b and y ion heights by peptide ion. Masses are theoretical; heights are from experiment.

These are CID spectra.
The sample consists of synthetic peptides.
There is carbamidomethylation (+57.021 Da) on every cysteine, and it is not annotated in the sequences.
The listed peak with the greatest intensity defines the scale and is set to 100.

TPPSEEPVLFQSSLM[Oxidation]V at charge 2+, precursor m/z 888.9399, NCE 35
265.1216 <5> y2, 296.1605 <1> b3, 378.2057 <7> y3, 383.1925 <6> b4, 465.2378 <9> y4, 512.2351 <9> b5, 552.2698 <23> y5, 641.2777 <60> b6, 680.3284 <63> y6, 738.3304 <10> b7,
827.3968 <100> y7, 837.3989 <63> b8, 940.4808 <36> y8, 950.4829 <74> b9, 1097.5514 <82> b10, 1136.6021 <54> y10, 1225.6100 <30> b11, 1265.6447 <16> y11, 1312.6420 <12> b12, 1394.6873 <2> y12,
1399.6740 <9> b13, 1512.7581 <25> b14, 1675.8247 <2> y15

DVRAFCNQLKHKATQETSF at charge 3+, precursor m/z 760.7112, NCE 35
215.1026 <1> b2, 253.1183 <7> y2, 295.1583 <4> b5^2, 354.1660 <8> y3, 371.2037 <9> b3, 375.1736 <6> b6^2, 432.1951 <10> b7^2, 442.2408 <10> b4, 456.2271 <4> y8^2, 483.2086 <8> y4,
496.2244 <26> b8^2, 524.7565 <26> y9^2, 552.7664 <10> b9^2, 589.3093 <19> b5, 611.2672 <13> y5, 616.8138 <18> b10^2, 645.3461 <29> y11^2, 685.3433 <45> b11^2, 709.3754 <13> y12^2, 712.3148 <16> y6,
749.3399 <68> b6, 749.3908 <68> b12^2, 766.3968 <3> y13^2, 783.3519 <5> y7, 784.9094 <28> b13^2, 835.4332 <32> b14^2, 846.4121 <5> y14^2, 863.3829 <15> b7, 899.4625 <55> b15^2, 911.4469 <28> y8,
955.4649 <24> y16^2, 963.9838 <100> b16^2, 991.4414 <30> b8, 1014.5076 <50> b17^2, 1033.5155 <4> y17^2, 1048.5059 <50> y9, 1058.0237 <9> b18^2, 1083.0497 <5> y18^2, 1104.5255 <37> b9, 1176.6007 <13> y10,
1232.6205 <31> b10, 1289.6848 <4> y11, 1369.6793 <1> b11, 1669.8591 <1> b14

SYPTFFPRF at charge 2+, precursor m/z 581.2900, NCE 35
166.0863 <1> y1, 251.1026 <2> b2, 322.1874 <1> y2, 348.1554 <1> b3, 357.1921 <1> y5^2, 419.2401 <3> y3, 449.2031 <1> b4, 456.2423 <100> y7^2, 498.7505 <3> b8^2, 537.7740 <1> y8^2,
566.3085 <6> y4, 596.2715 <2> b5, 713.3770 <2> y5, 743.3399 <1> b6, 814.4246 <1> y6, 840.3926 <1> b7, 911.4774 <9> y7, 996.4938 <1> b8

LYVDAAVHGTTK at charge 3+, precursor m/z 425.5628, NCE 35
124.5839 <1> y2^2, 147.1128 <1> y1, 175.1077 <6> y3^2, 203.6185 <1> y4^2, 272.1479 <3> y5^2, 277.1547 <100> b2, 321.6821 <3> y6^2, 349.2082 <1> y3, 357.2007 <9> y7^2, 376.2231 <10> b3,
392.7192 <46> y8^2, 406.2296 <14> y4, 435.2294 <1> b8^2, 450.2327 <89> y9^2, 491.2500 <25> b4, 514.2640 <1> b10^2, 543.2885 <9> y5, 562.2871 <1> b5, 564.7878 <1> b11^2, 581.2986 <74> y11^2,
633.3243 <2> b6, 642.3569 <6> y6, 713.3940 <3> y7, 732.3926 <1> b7, 784.4312 <3> y8, 869.4516 <1> b8, 899.4581 <2> y9, 998.5266 <1> y10, 1027.5208 <1> b10

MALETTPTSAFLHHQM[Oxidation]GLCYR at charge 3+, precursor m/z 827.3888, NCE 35
306.1521 <1> y4^2, 316.1689 <5> b3, 338.1823 <1> y2, 408.1806 <1> y6^2, 445.2115 <6> b4, 472.2099 <2> y7^2, 498.2129 <3> y3, 546.2592 <2> b5, 609.2687 <4> y9^2, 611.2970 <6> y4,
647.3069 <5> b6, 665.8108 <3> y10^2, 668.3185 <2> y5, 700.8476 <2> b13^2, 739.3450 <5> y11^2, 744.3597 <7> b7, 769.3770 <3> b14^2, 774.8636 <5> y12^2, 815.3539 <21> y6, 818.3796 <44> y13^2,
833.4063 <1> b15^2, 845.4073 <1> b8, 868.9034 <2> y14^2, 906.9240 <1> b16^2, 917.4298 <100> y15^2, 932.4393 <1> b9, 935.4348 <4> b17^2, 943.4124 <1> y7, 967.9536 <38> y16^2, 991.9768 <3> b18^2,
1018.4775 <66> y17^2, 1080.4713 <3> y8, 1082.9988 <35> y18^2, 1139.5408 <23> y19^2, 1150.5449 <1> b11, 1153.5238 <4> b20^2, 1175.0593 <2> y20^2, 1217.5303 <1> y9, 1263.6289 <1> b12, 1400.6879 <1> b13,
1477.6827 <1> y11, 1548.7198 <1> y12

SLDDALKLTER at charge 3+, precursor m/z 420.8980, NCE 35
175.1190 <1> y1, 201.1234 <6> b2, 203.1082 <1> y3^2, 259.6503 <1> y4^2, 304.1616 <1> y2, 316.1503 <1> b3, 323.6978 <1> y5^2, 372.2003 <1> b7^2, 380.2398 <1> y6^2, 405.2092 <2> y3,
415.7584 <1> y7^2, 428.7424 <1> b8^2, 431.1772 <1> b4, 473.2718 <4> y8^2, 479.2662 <1> b9^2, 502.2144 <1> b5, 518.2933 <2> y4, 530.7853 <100> y9^2, 543.7875 <1> b10^2, 587.3273 <4> y10^2,
615.2985 <1> b6, 646.3882 <1> y5, 743.3934 <1> b7, 759.4723 <1> y6, 830.5094 <1> y7, 856.4775 <1> b8, 957.5251 <1> b9

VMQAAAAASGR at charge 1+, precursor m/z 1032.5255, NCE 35
319.1725 <10> y3, 359.1747 <17> b3, 390.2096 <23> y4, 430.2119 <16> b4, 461.2467 <32> y5, 501.2490 <47> b5, 532.2838 <42> y6, 572.2861 <80> b6, 603.3209 <51> y7, 643.3232 <100> b7,
674.3580 <57> y8, 714.3604 <68> b8, 801.3923 <16> b9, 802.4166 <40> y9, 858.4138 <15> b10, 933.4571 <19> y10

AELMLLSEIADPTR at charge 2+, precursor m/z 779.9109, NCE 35
276.1666 <1> y2, 314.1711 <3> b3, 373.2194 <55> y3, 401.2087 <1> y7^2, 445.2115 <3> b4, 488.2463 <100> y4, 501.2667 <1> y9^2, 558.2956 <8> b5, 559.2834 <31> y5, 623.3290 <1> y11^2,
671.3796 <20> b6, 672.3675 <24> y6, 679.8710 <6> y12^2, 744.3923 <2> y13^2, 758.4117 <9> b7, 801.4101 <12> y7, 887.4543 <12> b8, 888.4421 <40> y8, 1000.5383 <26> b9, 1001.5262 <28> y9,
1071.5754 <79> b10, 1114.6102 <7> y10, 1186.6024 <27> b11, 1245.6508 <2> y11, 1283.6552 <1> b12, 1358.7349 <2> y12, 1384.7029 <2> b13

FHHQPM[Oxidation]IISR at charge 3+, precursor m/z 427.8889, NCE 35
143.0709 <1> b2^2, 175.1190 <2> y1, 188.1212 <1> y3^2, 211.6004 <1> b3^2, 262.1510 <14> y2, 275.6297 <6> b4^2, 285.1346 <22> b2, 318.1809 <2> y5^2, 324.1561 <9> b5^2, 366.7073 <100> y6^2,
375.2350 <39> y3, 397.6738 <42> b6^2, 422.1935 <58> b3, 430.7366 <1> y7^2, 454.2158 <19> b7^2, 488.3191 <37> y4, 499.2660 <41> y8^2, 510.7578 <4> b8^2, 550.2521 <25> b4, 554.2739 <2> b9^2,
567.7955 <22> y9^2, 635.3545 <5> y5, 647.3049 <1> b5, 732.4073 <9> y6, 794.3403 <1> b6, 860.4658 <1> y7, 907.4243 <1> b7, 997.5248 <1> y8, 1020.5084 <1> b8

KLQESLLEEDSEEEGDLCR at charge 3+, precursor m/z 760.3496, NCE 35
242.1863 <1> b2, 250.1474 <1> b4^2, 282.1339 <3> y4^2, 335.1496 <23> y2, 350.2054 <1> b6^2, 370.2449 <4> b3, 375.1660 <4> y6^2, 439.6873 <7> y7^2, 448.2337 <26> y3, 471.2687 <6> b8^2,
499.2875 <8> b4, 504.2086 <4> y8^2, 535.7900 <4> b9^2, 547.7245 <6> y9^2, 563.2606 <28> y4, 586.3195 <6> b5, 593.3035 <8> b10^2, 605.2380 <8> y10^2, 620.2820 <94> y5, 636.8195 <21> b11^2,
669.7593 <24> y11^2, 699.4036 <16> b6, 701.3408 <41> b12^2, 734.2806 <18> y12^2, 749.3246 <67> y6, 790.8227 <6> y13^2, 812.4876 <33> b7, 830.3834 <100> b14^2, 847.3647 <7> y14^2, 858.8942 <37> b15^2,
878.3672 <52> y7, 916.4077 <47> b16^2, 941.5302 <21> b8, 955.4020 <12> y16^2, 1007.4099 <15> y8, 1019.4313 <7> y17^2, 1070.5729 <16> b9, 1075.9734 <11> y18^2, 1094.4419 <7> y9, 1185.5997 <12> b10,
1209.4689 <7> y10, 1272.6318 <6> b11, 1338.5115 <2> y11, 1401.6744 <6> b12, 1467.5540 <1> y12, 1530.7169 <1> b13

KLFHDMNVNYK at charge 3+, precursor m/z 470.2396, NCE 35
147.1128 <2> y1, 195.1310 <1> b3^2, 242.1863 <2> b2, 262.1474 <2> y4^2, 263.6605 <5> b4^2, 310.1761 <4> y2, 319.1689 <1> y5^2, 321.1739 <17> b5^2, 384.6891 <8> y6^2, 386.6942 <16> b6^2,
389.2547 <4> b3, 424.2191 <13> y3, 442.2025 <13> y7^2, 443.7156 <11> b7^2, 493.2498 <4> b8^2, 510.7320 <13> y8^2, 523.2875 <13> y4, 526.3137 <9> b4, 550.2713 <5> b9^2, 584.2662 <42> y9^2,
631.8030 <16> b10^2, 637.3304 <41> y5, 640.8082 <100> y10^2, 641.3406 <100> b5, 768.3709 <17> y6, 772.3810 <1> b6, 883.3978 <10> y7, 886.4240 <1> b7, 985.4924 <1> b8, 1020.4567 <1> y8,
1099.5353 <1> b9

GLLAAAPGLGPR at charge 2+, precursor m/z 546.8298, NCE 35
171.1128 <1> b2, 175.1190 <1> y1, 272.1717 <4> y2, 284.1969 <15> b3, 298.6794 <1> y6^2, 329.1932 <16> y3, 334.1979 <1> y7^2, 355.2340 <17> b4, 405.2350 <1> y9^2, 426.2711 <33> b5,
442.2773 <2> y4, 461.7771 <25> y10^2, 497.3082 <83> b6, 499.2987 <2> y5, 518.3191 <5> y11^2, 594.3610 <3> b7, 596.3515 <100> y6, 651.3824 <2> b8, 667.3886 <51> y7, 738.4257 <44> y8,
764.4665 <15> b9, 809.4628 <23> y9, 821.4880 <5> b10, 918.5407 <1> b11, 922.5469 <1> y10

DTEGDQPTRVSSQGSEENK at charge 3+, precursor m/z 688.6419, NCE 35
217.0819 <3> b2, 261.1557 <3> y2, 346.1245 <3> b3, 390.1983 <2> y3, 396.1801 <2> y7^2, 403.1460 <3> b4, 439.6961 <5> y8^2, 483.2122 <6> y9^2, 500.7202 <12> b9^2, 518.1729 <10> b5,
519.2409 <6> y4, 532.7463 <2> y10^2, 550.2543 <14> b10^2, 593.7704 <24> b11^2, 606.2729 <8> y5, 610.7969 <15> y11^2, 637.2864 <8> b12^2, 646.2314 <24> b6, 661.3207 <5> y12^2, 663.2944 <33> y6,
701.3157 <16> b13^2, 709.8472 <100> y13^2, 729.8264 <7> b14^2, 743.2842 <1> b7, 773.8764 <43> y14^2, 791.3530 <11> y7, 837.8637 <5> b16^2, 844.3319 <2> b8, 878.3850 <21> y8, 902.3850 <8> b17^2,
965.4171 <14> y9, 1000.4330 <3> b9, 1064.4855 <6> y10, 1099.5015 <3> b10, 1186.5334 <4> b11, 1273.5656 <1> b12, 1321.6343 <1> y12, 1401.6240 <1> b13, 1418.6870 <1> y13, 1458.6455 <1> b14